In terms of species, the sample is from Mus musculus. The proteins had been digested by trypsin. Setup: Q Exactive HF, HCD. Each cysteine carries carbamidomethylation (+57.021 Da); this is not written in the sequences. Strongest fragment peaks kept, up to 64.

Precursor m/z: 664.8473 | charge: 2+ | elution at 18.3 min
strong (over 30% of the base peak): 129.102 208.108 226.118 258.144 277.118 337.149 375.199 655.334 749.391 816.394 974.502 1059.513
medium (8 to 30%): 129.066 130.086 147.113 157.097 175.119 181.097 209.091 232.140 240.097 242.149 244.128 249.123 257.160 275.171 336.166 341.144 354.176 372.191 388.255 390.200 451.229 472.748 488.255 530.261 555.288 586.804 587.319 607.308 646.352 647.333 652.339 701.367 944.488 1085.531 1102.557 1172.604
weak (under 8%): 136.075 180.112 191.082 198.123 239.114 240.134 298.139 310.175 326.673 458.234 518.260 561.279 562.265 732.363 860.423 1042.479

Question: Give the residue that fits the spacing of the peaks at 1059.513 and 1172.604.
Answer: The gap amounts to 113.091; the matching residue is leucine or isoleucine (L/I) at residue mass 113.084.

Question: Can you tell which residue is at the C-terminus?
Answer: Residue: arginine (R).

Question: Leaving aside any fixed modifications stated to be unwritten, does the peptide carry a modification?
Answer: No.

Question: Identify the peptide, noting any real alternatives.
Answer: {"GVIDKDNVNQAR": "99%"}

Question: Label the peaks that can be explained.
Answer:
a2+	129.102
b2+	157.097
y1+	175.119
y8++	472.748
y4+	488.255
y9++	530.261
y10++	586.804
y5+	587.319
y6+	701.367
y7+	816.394
y8+	944.488
y9+	1059.513
y10+	1172.604